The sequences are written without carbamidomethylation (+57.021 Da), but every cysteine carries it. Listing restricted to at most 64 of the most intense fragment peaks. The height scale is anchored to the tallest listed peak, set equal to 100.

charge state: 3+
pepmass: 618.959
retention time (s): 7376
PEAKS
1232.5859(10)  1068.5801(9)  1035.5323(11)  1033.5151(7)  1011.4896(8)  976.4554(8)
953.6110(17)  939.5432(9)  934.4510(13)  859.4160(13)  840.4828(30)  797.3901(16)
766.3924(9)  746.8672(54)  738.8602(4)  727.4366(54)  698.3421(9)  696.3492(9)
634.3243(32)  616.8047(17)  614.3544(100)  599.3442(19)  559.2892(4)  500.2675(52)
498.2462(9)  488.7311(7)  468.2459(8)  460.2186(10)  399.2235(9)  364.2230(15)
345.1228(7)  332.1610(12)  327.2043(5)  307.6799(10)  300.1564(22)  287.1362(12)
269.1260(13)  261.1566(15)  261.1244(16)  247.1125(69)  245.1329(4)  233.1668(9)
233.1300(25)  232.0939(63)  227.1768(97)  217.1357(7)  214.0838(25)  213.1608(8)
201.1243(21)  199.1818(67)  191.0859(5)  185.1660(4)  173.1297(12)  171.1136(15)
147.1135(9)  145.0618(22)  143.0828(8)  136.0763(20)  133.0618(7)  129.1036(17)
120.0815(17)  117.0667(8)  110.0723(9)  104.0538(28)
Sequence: SGSMPYAQVHYPFENK
Conf.: very high, 99%
Other candidates: none found
Mods: none
Monoisotopic mass: 1853.8407 Da
Source protein: Isoleucine--tRNA ligase, cytoplasmic (IARS1, P41252)
Order not fixed by the main ion series: S1-G2, A7-Q8, P12-E14
Annotated peaks: 104.0538 = immonium M, 110.0723 = immonium H, 117.0667 = a2, 120.0815 = immonium F, 129.1036 = y1-H2O, 136.0763 = immonium Y, 145.0618 = b2, 147.1135 = y1, 214.0838 = b3-H2O, 232.0939 = b3, 261.1566 = y2, 332.1610 = internal PYA, 345.1228 = b4-H2O, 460.2186 = internal PYAQ, 559.2892 = internal PYAQV, 616.8047 = y10^2, 634.3243 = y5, 696.3492 = internal PYAQVH, 698.3421 = y11^2, 746.8672 = y12^2, 797.3901 = y6, 934.4510 = y7, 1033.5151 = y8

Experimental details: Sample species: Homo sapiens. Recorded for this sample: method: Q Exactive, LC-MS/MS. The spectra were recorded with HCD fragmentation.